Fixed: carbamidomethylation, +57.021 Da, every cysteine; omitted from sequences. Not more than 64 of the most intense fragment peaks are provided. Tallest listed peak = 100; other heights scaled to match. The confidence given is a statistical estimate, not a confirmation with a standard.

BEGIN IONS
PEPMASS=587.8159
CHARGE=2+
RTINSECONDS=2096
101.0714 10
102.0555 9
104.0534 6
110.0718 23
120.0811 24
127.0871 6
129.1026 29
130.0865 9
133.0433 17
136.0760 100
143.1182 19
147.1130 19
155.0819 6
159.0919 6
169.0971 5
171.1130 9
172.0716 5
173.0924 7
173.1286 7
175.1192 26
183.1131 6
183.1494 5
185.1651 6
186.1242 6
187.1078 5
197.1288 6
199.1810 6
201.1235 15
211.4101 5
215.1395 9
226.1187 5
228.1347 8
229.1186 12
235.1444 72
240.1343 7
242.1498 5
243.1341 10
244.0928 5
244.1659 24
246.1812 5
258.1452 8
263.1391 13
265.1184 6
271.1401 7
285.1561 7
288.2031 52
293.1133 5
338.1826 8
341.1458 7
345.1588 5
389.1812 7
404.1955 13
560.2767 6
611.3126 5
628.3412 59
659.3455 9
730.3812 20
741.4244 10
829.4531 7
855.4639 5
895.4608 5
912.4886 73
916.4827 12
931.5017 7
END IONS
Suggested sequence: YVGNLPQDIR
Match probability: 99%
Lower-ranked matches: none found
Calculated monoisotopic mass: 1173.6142 Da
Precursor mass error: +2.6 ppm
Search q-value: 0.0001
Protein match: Serine/arginine-rich splicing factor 1B-like (LOC116287873, A0A6P8HD20)
Position in protein: 12-21
Neutral mass: 1173.617 Da
Cleavage: one end was not made by the enzyme
What each peak is: 136.0760: immonium Y; 912.4886: y8; 235.1444: a2; 628.3412: y5; 288.2031: y2; 175.1192: y1; 201.1235: internal-DI-CO; 263.1391: b2; 229.1186: internal-DI; 101.0714: immonium Q; 741.4244: y6; 228.1347: internal-NL; 285.1561: internal-GNL; 271.1401: internal-VGN; 341.1458: internal-PQD; 172.0716: internal-GN; 895.4608: y8-NH3; 855.4639: y7; 226.1187: internal-PQ; 244.0928: internal-QD; 611.3126: y5-NH3

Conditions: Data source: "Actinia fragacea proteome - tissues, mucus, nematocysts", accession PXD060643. The sample comes from Actinia fragacea. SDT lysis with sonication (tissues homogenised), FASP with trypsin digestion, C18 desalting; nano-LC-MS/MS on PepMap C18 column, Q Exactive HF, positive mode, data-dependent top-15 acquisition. Sample conditions: extract: SDT buffer protein extract, trypsin digest. The proteins had been digested by trypsin. The spectra come from Q Exactive HF, and fragmentation was by HCD.